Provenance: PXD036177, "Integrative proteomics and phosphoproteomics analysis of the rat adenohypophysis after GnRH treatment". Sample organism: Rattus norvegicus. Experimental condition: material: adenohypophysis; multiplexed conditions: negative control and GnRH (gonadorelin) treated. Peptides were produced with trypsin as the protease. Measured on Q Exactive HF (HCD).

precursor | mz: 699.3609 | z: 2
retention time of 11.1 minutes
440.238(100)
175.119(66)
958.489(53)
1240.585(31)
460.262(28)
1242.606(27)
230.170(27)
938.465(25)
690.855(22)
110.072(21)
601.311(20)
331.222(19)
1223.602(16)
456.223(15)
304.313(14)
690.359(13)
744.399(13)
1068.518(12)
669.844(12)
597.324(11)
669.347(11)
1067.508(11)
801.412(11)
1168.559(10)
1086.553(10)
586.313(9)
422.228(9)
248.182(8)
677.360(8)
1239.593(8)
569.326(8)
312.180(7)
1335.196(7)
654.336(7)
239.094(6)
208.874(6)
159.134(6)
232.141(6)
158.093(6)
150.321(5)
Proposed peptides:
#1 (tmt)-TEHFVDQHR	near certain
Precursor error: +1.6 ppm | Bonds covered: 8 of 8 | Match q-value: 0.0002 | From protein: Apoptosis-associated speck-like protein containing a CARD (Pycard, Q8CHK8) | Species: Rattus norvegicus | Precursor neutral mass: 1396.707 Da | Order taken from the database: none
Assignments:
| m/z | ion |
|---|---|
| 110.072 | Imm-H |
| 158.093 | y1-NH3 |
| 175.119 | y1 |
| 230.170 | whole tag |
| 312.180 | y2 |
| 331.222 | b1 |
| 422.228 | b5++ |
| 440.238 | y3 |
| 460.262 | b2 |
| 569.326 | a3 |
| 597.324 | b3 |
| 654.336 | y5 |
| 690.359 | parent-H2O++ |
| 690.855 | parent-NH3++ |
| 744.399 | b4 |
| 801.412 | y6 |
| 938.465 | y7 |
| 958.489 | b6 |
| 1067.508 | y8 |
| 1068.518 | b7-H2O |
| 1086.553 | b7 |
| 1223.602 | b8 |